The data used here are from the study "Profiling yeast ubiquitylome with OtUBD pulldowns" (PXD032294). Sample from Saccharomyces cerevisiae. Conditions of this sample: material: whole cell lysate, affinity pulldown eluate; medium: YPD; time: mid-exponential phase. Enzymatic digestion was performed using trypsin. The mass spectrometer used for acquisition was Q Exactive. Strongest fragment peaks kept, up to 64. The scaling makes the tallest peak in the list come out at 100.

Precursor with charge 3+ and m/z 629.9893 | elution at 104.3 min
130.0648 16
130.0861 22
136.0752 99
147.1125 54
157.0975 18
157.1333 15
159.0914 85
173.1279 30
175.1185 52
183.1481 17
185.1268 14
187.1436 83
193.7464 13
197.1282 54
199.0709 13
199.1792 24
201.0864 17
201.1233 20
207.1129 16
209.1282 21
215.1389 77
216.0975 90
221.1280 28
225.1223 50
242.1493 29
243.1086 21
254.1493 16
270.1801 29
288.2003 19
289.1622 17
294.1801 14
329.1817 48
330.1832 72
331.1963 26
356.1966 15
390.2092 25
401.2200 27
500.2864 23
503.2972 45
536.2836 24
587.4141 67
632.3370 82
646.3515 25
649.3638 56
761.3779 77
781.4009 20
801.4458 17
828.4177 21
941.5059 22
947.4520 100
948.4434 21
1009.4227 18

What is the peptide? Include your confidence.
LQSNKQEIWEEITNR
How sure: 0.99

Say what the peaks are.
159.0914	immonium W
175.1185	y1
225.1223	b2-NH3
242.1493	b2
289.1622	y2
329.1817	b3
390.2092	y3
503.2972	y4
632.3370	y5
761.3779	y6
828.4177	b7
941.5059	b8
947.4520	y7